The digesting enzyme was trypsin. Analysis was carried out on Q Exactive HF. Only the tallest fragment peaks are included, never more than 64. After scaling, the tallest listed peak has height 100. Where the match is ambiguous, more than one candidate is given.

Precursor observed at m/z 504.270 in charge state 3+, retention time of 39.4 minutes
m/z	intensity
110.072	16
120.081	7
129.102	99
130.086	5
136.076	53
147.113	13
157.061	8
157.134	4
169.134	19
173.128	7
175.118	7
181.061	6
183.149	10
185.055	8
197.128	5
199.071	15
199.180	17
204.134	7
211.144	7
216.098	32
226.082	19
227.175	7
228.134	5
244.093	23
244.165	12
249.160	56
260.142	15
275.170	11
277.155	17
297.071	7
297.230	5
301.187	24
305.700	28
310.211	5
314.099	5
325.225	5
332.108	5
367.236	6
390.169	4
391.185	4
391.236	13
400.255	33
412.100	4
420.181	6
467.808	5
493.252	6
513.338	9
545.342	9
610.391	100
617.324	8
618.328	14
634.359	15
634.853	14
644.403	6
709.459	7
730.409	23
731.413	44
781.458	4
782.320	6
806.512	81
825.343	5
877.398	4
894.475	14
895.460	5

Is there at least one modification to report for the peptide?
No modification to report.

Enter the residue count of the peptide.
It contains 14 residues.

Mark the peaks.
147.113 y1 +K; 244.165 y2 +P; 301.187 y3 +G; 400.255 y4 +V; 513.338 y5 +I; 610.391 y6 +P; 305.700 y6++; 709.459 y7 +V; 806.512 y8 +P; 467.808 y9++ +K; 634.359 y12++ +SDM; 244.093 b2 +NE; 129.102 y1-H2O; 130.086 y1-NH3; 226.082 b2-H2O; 314.099 b3-NH3; 216.098 a2; 310.211 VPI internal; 325.225 KPV internal; 332.108 ESD internal; 367.236 PIVG internal

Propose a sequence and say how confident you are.
1. NESDMKPVPIVGPK, secure

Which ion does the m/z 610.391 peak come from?
At m/z 610.391: y6, corresponding to the last 6 residues (PIVGPK), charge 1+.

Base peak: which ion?
The peak at m/z 610.391 is y6: the last 6 residues (PIVGPK), charge 1+.

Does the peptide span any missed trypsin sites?
No site was missed.